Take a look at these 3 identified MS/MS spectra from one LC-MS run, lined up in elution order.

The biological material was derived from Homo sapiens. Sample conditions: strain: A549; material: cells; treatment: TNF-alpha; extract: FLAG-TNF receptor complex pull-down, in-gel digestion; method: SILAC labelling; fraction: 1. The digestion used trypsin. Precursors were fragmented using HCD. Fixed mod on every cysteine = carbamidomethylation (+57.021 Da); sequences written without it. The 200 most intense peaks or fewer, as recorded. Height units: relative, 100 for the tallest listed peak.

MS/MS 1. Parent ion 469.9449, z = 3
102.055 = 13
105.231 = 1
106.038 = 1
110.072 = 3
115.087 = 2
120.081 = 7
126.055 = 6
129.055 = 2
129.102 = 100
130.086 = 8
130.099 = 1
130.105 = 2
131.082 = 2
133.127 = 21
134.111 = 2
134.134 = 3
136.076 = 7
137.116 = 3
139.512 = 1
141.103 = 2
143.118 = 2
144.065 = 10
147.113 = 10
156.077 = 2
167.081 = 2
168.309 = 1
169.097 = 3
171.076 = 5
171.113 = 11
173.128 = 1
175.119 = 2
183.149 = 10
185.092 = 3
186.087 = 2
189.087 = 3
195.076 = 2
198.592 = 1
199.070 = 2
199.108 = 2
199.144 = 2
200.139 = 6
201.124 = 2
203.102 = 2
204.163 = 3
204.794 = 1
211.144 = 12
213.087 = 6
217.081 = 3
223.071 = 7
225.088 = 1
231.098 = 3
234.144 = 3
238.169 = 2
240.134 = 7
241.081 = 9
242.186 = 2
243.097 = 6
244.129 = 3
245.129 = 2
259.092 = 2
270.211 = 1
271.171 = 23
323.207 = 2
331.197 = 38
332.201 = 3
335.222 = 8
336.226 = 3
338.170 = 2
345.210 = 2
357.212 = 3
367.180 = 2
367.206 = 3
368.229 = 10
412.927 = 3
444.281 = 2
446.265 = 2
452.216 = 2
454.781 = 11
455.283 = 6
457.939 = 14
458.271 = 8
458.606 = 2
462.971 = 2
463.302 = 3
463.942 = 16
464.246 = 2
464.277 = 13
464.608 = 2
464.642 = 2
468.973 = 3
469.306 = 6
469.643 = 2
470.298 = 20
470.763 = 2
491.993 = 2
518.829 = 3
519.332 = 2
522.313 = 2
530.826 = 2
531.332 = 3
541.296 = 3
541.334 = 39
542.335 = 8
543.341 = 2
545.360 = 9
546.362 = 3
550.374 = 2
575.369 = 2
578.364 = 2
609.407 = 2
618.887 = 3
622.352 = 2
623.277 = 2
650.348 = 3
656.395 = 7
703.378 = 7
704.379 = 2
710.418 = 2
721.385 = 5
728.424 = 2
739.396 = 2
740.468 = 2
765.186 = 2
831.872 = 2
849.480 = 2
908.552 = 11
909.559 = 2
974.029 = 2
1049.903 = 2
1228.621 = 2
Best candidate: (ac)-ESLKPAAKPLPSK
ID confidence: 99%
Lower-ranked matches: none in contention
Modifications: acetylation on the N-terminus
Chemical formula: C64H110N16O19
Intensity explained: 55%
Organism: Homo sapiens
Annotated peaks: [(129.10, "y1-H2O"), (541.33, "y5"), (331.20, "y3"), (271.17, "y5^2+"), (463.94, "precursor-H2O^3+"), (464.28, "precursor-H2O^3+ 13C"), (102.06, "imm(E)"), (454.78, "y9^2+"), (908.55, "y9"), (368.23, "int KPAA"), (147.11, "y1"), (144.07, "a1"), (241.08, "b2-H2O"), (130.09, "y1-NH3"), (335.22, "y6^2+"), (542.34, "y5 13C"), (240.13, "int PAA"), (455.28, "y9^2+ 13C"), (721.39, "b7-H2O"), (234.14, "y2"), (650.35, "b6-H2O"), (618.89, "y12^2+"), (231.10, "a2"), (332.20, "y3 13C"), (518.83, "y10^2+"), (412.93, "y12^3+"), (130.11, "y1-H2O 13C"), (259.09, "b2"), (578.36, "int PAAKPL"), (464.61, "precursor-H2O^3+ 13C2"), (909.56, "y9 13C"), (622.35, "b12-H2O^2+"), (575.37, "y11^2+"), (519.33, "y10^2+ 13C"), (740.47, "y7"), (849.48, "b8-H2O"), (543.34, "y5 13C2"), (444.28, "y4"), (739.40, "b7"), (446.27, "y9-NH3^2+")]

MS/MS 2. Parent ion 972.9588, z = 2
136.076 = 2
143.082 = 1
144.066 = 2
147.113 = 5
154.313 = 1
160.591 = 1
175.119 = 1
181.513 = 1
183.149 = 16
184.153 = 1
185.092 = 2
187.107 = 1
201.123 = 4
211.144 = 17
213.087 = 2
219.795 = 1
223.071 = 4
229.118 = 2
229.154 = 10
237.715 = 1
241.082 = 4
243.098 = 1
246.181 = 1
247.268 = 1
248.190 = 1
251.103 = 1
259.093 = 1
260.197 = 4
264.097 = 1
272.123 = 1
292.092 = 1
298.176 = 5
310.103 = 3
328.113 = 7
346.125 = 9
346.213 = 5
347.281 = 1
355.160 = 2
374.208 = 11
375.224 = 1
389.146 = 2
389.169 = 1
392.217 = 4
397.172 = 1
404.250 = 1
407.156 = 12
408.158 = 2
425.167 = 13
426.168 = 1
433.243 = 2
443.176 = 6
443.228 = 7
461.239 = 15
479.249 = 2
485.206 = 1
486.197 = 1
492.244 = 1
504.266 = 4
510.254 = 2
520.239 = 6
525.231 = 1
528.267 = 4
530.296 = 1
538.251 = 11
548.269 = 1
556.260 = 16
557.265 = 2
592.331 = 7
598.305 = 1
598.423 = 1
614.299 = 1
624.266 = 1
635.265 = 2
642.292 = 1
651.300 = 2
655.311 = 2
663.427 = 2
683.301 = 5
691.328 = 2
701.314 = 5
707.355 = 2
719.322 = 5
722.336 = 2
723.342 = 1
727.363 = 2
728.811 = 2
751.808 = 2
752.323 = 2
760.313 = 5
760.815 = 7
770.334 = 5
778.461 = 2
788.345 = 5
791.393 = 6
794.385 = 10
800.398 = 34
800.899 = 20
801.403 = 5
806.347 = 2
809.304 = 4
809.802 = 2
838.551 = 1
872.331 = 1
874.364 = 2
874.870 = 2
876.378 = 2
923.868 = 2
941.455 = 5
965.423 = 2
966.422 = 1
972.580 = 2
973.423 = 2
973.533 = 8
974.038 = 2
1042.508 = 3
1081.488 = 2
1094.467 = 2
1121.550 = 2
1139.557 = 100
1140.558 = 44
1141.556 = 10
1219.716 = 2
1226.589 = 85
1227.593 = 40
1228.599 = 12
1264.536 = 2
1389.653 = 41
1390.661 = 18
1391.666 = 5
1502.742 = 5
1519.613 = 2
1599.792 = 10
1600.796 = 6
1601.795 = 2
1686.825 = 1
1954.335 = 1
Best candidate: (ac)-ESSPLYSPTFSDSTSAVK
ID confidence: 99%
Lower-ranked matches: none in contention
Modifications: acetylation on the N-terminus
Chemical formula: C85H129N19O33
Intensity explained: 78%
Organism: Homo sapiens
Annotated peaks: [(1139.56, "y11"), (1226.59, "y12"), (1140.56, "y11 13C"), (1389.65, "y13"), (1227.59, "y12 13C"), (800.40, "y15^2+"), (800.90, "y15^2+ 13C"), (1390.66, "y13 13C"), (211.14, "int PL"), (183.15, "int PL-CO"), (556.26, "b5"), (461.24, "int SPLY"), (425.17, "b4-H2O"), (1228.60, "y12 13C2"), (538.25, "b5-H2O"), (374.21, "int PLY"), (229.15, "y2-NH3"), (794.39, "y8"), (1141.56, "y11 13C2"), (1599.79, "y15"), (346.13, "b3"), (328.11, "b3-H2O"), (592.33, "y6"), (443.18, "b4"), (791.39, "y15-H2O^2+"), (1600.80, "y15 13C"), (719.32, "b6"), (801.40, "y15^2+ 13C2"), (788.35, "b7-H2O"), (298.18, "int SPL"), (941.46, "y9"), (701.31, "b6-H2O"), (147.11, "y1"), (1502.74, "y14"), (1391.67, "y13 13C2"), (528.27, "a5"), (241.08, "b2-H2O"), (1042.51, "y10"), (707.36, "y7"), (1121.55, "y11-H2O"), (557.27, "b5 13C"), (136.08, "imm(Y)"), (691.33, "a6"), (635.27, "int PTFSDS"), (144.07, "a1"), (185.09, "int SP"), (1601.80, "y15 13C2"), (251.10, "int YS"), (1686.83, "y16"), (184.15, "int PL-CO 13C"), (246.18, "y2"), (404.25, "y4"), (272.12, "int SSP"), (259.09, "b2"), (426.17, "b4-H2O 13C")]

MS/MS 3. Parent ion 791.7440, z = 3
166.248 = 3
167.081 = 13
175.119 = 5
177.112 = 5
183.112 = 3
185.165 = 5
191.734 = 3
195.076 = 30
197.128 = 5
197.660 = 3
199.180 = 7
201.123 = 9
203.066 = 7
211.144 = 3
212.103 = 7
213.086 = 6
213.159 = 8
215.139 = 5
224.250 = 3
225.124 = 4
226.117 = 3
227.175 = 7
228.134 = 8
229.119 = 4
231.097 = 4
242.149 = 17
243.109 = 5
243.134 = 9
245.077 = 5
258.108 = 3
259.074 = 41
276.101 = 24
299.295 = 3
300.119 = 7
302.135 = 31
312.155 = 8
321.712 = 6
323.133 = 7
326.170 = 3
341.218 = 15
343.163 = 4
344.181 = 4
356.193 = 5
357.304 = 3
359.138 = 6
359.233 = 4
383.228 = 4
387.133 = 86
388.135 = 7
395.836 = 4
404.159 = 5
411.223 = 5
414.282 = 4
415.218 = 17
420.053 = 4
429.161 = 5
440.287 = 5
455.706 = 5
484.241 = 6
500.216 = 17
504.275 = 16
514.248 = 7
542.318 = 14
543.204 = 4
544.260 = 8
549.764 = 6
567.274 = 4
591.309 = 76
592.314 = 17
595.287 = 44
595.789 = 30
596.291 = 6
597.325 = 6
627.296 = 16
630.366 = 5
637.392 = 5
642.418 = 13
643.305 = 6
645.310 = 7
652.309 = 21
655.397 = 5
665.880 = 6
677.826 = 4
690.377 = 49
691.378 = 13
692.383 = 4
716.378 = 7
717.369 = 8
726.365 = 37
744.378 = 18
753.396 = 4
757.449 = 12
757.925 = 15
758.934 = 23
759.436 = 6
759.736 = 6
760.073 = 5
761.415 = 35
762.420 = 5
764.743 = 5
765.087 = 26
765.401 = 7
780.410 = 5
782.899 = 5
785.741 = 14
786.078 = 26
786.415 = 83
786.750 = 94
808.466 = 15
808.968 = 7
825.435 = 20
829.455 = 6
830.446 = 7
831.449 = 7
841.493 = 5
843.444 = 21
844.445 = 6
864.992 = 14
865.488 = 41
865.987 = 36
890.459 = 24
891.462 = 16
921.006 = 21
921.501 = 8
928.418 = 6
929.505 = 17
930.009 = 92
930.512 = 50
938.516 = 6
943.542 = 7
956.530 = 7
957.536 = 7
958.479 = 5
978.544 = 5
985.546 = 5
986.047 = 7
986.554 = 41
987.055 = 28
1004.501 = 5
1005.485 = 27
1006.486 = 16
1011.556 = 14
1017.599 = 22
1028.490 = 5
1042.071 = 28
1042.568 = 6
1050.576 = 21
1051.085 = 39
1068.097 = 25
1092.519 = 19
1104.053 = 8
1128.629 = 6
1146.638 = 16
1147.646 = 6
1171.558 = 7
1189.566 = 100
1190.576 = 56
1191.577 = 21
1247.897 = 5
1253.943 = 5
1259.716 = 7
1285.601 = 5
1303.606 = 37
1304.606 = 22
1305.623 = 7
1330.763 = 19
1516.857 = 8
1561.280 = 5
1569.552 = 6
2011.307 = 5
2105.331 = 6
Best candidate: SDVLETVVLINPSDEAVSTEVR via the M+1 peak
ID confidence: 90%
Lower-ranked matches: none in contention
Modifications: none
Chemical formula: C101H170N26O39
Intensity explained: 39%
Organism: Homo sapiens
Annotated peaks: [(1189.57, "y11"), (591.31, "y5"), (1190.58, "y11 13C"), (690.38, "y6"), (595.29, "y11^2+"), (1303.61, "y12"), (726.37, "b7-H2O"), (761.42, "y7"), (302.14, "b3"), (595.79, "y11^2+ 13C"), (1005.49, "y9"), (786.08, "precursor-NH3^3+ 13C"), (890.46, "y8"), (1304.61, "y12 13C"), (652.31, "y12^2+"), (843.44, "b8"), (1191.58, "y11 13C2"), (825.44, "b8-H2O"), (1092.52, "y10"), (744.38, "b7"), (592.31, "y5 13C"), (415.22, "b4"), (504.28, "y4"), (627.30, "b6-H2O"), (1006.49, "y9 13C"), (891.46, "y8 13C"), (341.22, "int LIN"), (785.74, "precursor-NH3^3+"), (691.38, "y6 13C"), (544.26, "b5"), (957.54, "b9 13C"), (956.53, "b9"), (203.07, "b2"), (716.38, "a7"), (765.40, "y14^2+"), (645.31, "b6"), (300.12, "int PSD"), (1171.56, "y11-H2O"), (938.52, "b9-H2O"), (596.29, "y11^2+ 13C2"), (643.31, "y12-H2O^2+"), (844.45, "b8 13C"), (1285.60, "y12-H2O"), (429.16, "int PSDE"), (175.12, "y1"), (762.42, "y7 13C"), (440.29, "int VLIN"), (692.38, "y6 13C2"), (344.18, "int LET"), (326.17, "int LET-H2O")]